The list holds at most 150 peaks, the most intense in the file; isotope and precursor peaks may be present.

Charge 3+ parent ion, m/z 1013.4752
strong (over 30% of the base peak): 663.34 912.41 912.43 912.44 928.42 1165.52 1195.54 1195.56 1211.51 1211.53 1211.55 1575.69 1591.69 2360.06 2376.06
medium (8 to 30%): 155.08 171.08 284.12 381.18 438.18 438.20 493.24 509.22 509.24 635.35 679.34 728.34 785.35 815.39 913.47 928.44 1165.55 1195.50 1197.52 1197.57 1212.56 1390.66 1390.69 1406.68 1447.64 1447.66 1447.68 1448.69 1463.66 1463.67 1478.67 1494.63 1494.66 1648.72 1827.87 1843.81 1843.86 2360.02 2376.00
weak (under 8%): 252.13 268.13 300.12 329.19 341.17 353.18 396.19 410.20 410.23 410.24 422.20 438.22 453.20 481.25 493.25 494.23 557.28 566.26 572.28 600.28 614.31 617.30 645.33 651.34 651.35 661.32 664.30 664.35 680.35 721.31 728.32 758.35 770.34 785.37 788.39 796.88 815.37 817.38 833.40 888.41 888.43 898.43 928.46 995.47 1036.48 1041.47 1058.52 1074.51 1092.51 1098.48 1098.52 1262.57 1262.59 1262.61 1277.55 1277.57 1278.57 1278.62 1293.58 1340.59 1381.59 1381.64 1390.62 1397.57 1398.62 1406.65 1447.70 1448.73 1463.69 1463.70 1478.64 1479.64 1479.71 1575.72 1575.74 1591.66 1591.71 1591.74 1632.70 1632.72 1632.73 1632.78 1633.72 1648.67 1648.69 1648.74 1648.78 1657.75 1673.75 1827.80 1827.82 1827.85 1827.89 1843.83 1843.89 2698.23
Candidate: GLP(+15.99)GPPGAP(+15.99)GPQGFQGPPGEP(+15.99)GEPGGSGPMGPR, probability 15% / GLP(+15.99)GPPGAP(+15.99)GPQGFQGPP(+15.99)GEPGEPGGSGPMGPR, probability 10% / GLPGPP(+15.99)GAP(+15.99)GPQGFQGPP(+15.99)GEPGEPGGSGPMGPR, probability 10% / something unlisted, probability 65%
The doubt is over which residue is modified.
Peak annotations for the first candidate: 329.19 = y3, 557.28 = y5, 614.31 = y6, 758.35 = y8, 815.39 = y9, 912.43 = y10, 1041.47 = y11, 1098.52 = y12, 1211.55 = y13, 1340.59 = y14, 1494.66 = y16, 1591.71 = y17, 1648.74 = y18, 2376.06 = y25, 2698.23 = y29, 341.17 = b4, 663.34 = b8, 1058.52 = b12, 1262.61 = b14, 1390.69 = b15, 1447.68 = b16, 1827.87 = b20, 645.33 = b8-H2O, 912.44 = b11-H2O, 635.35 = a8, 268.13 = P(+15.99)GP internal, 284.12 = PGE internal, 300.12 = GEP(+15.99) internal, 396.19 = P(+15.99)GPQ internal, 493.24 = P(+15.99)GPPGA internal, 600.28 = P(+15.99)GPQGF internal, 664.35 = b8 M+1, 1212.56 = y13 M+1, 1448.69 = b16 M+1

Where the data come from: The sample derives from Mus musculus. Proteins were digested with trypsin. The peptides were measured on TripleTOF 6600.